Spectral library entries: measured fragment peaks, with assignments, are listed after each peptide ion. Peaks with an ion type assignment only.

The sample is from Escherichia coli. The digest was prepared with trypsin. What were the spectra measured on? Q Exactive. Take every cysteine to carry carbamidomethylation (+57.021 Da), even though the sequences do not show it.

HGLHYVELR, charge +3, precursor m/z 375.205
84.045	5	E-H2O immonium
86.097	36	L/I immonium
110.071	97	H immonium
112.087	2	R-NH3 immonium
136.076	100	Y immonium
143.118	23	GL-CO internal
158.092	11	y1-NH3
171.112	7	GL internal
175.119	36	y1
195.087	16	b2
201.123	4	VE-CO internal
215.139	1	EL-CO internal
229.119	1	VE internal
235.144	8	YV-CO internal
243.132	1	EL internal
263.139	2	YV internal
271.176	6	y2-NH3
280.176	4	a3
288.203	23	y2
290.161	12	b3-H2O
308.171	19	b3
399.233	2	y3-H2O
400.218	2	y3-NH3
417.242	26	y3
445.230	20	b4
516.314	23	y4
608.295	1	b5
679.376	10	y5
How sure: 99%

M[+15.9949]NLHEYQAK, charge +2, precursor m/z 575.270
84.045	21	E-H2O immonium
84.081	99	K-NH3 immonium
86.097	40	L/I immonium
101.072	18	Q immonium
110.072	100	H immonium
129.102	87	y1-H2O
130.086	39	y1-NH3
147.113	56	y1
218.149	41	y2
262.086	39	b2
638.310	12	y5
775.371	21	y6
How sure: 99%

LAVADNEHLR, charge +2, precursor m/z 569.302
84.045	3	E-H2O immonium
86.097	100	L/I immonium
87.056	6	N immonium
88.040	3	D immonium
110.071	8	H immonium
143.118	33	AV-CO internal
157.133	68	a2
171.112	24	AV internal
175.119	23	y1
185.128	99	b2
242.149	5	AVA internal
284.196	15	b3
286.139	3	VAD internal
288.202	11	y2
357.176	1	AVAD internal
408.232	1	y3-NH3
425.261	12	y3
427.711	1	y7 2+
477.242	1	y8 2+
554.306	5	y4
651.319	3	y5-NH3
668.346	24	y5
766.349	3	y6-NH3
783.373	31	y6
837.383	4	y7-NH3
854.410	63	y7
953.477	30	y8
1024.520	9	y9
How sure: 99%